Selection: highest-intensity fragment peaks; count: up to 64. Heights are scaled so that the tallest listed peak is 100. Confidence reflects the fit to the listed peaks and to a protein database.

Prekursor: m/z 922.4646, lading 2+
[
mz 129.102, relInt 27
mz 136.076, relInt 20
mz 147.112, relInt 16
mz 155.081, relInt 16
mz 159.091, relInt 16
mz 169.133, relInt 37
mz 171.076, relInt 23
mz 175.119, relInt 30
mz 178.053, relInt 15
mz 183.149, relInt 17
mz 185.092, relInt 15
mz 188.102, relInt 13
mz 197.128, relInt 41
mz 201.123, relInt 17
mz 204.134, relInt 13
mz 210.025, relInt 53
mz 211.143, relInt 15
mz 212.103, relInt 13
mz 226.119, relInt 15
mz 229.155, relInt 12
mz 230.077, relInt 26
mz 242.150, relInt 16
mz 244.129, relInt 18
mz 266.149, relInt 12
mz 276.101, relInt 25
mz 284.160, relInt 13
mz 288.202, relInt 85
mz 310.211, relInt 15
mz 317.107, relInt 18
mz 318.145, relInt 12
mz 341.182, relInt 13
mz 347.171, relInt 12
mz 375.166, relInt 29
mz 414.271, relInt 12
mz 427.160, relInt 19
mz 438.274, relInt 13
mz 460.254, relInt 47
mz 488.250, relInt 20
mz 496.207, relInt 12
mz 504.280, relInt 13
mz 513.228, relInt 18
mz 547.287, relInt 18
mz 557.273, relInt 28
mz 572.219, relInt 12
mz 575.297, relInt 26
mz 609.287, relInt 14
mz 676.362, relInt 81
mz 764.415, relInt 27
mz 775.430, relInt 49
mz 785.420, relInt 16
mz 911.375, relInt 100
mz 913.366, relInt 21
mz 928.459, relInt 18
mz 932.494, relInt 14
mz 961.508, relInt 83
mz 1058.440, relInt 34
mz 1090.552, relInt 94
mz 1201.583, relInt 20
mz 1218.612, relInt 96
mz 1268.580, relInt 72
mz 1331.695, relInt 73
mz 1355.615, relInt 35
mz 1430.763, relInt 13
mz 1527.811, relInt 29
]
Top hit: DNSPVLQEWVTATDIR (confidence 0.99)
Mods: none | Chemical formula: C80H126N22O28 | Calculated monoisotopic mass: 1842.9112 Da | Intensity explained: 54% | Bonds covered: 12 of 15
Peaks accounted for: 159.091 -> W immonium, 169.133 -> internal-PV-CO, 175.119 -> y1+, 185.092 -> internal-SP, 197.128 -> internal-PV, 201.123 -> internal-VT, 230.077 -> b2+, 242.150 -> internal-LQ, 266.149 -> internal-SPV-H2O, 284.160 -> internal-SPV, 288.202 -> y2+, 310.211 -> internal-PVL, 317.107 -> b3+, 438.274 -> internal-PVLQ, 496.207 -> b5-NH3+, 504.280 -> y4+, 513.228 -> b5+, 557.273 -> internal-LQEW, 609.287 -> b6-NH3+, 676.362 -> y6+, 764.415 -> y13++, 775.430 -> y7+, 961.508 -> y8+, 1090.552 -> y9+, 1201.583 -> y10-NH3+, 1218.612 -> y10+, 1331.695 -> y11+, 1430.763 -> y12+, 1527.811 -> y13+

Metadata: This one is from Homo sapiens. Sample details: material: lung tissue; clinical group: adjacent non-malignant lung tissue; method: nanoLC-MS/MS, Q Exactive Plus, data-dependent, label-free. Fragmentation: HCD.